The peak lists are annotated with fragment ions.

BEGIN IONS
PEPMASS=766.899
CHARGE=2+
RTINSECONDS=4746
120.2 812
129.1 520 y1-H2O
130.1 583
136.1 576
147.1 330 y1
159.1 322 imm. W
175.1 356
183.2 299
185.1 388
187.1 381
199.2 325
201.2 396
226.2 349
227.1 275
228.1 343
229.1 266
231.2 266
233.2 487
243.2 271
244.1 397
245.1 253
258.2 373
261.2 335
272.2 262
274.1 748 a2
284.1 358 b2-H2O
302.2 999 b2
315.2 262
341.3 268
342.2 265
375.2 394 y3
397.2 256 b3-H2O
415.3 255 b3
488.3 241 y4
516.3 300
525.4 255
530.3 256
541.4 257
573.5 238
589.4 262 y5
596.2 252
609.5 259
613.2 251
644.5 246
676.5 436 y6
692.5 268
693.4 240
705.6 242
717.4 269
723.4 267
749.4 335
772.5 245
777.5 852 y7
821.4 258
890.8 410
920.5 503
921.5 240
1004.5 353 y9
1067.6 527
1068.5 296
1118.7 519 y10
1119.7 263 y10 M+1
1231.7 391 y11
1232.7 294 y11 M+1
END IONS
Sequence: DWLNNITSTILDK
Estimated confidence: confident, 99%
Modified residues: none
Calculated mass: 1531.7882 Da
Protein: Uncharacterized protein (A0A913XL93)
Protein positions: 227-239

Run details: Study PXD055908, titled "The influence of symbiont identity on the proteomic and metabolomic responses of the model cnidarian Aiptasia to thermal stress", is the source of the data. The sample was sourced from Exaiptasia diaphana. The sample: material: host tissue fraction (symbionts removed). Digestion: trypsin. Acquired on Orbitrap Fusion Lumos with HCD. Fragments were measured at unit resolution, so match them within 0.5 m/z.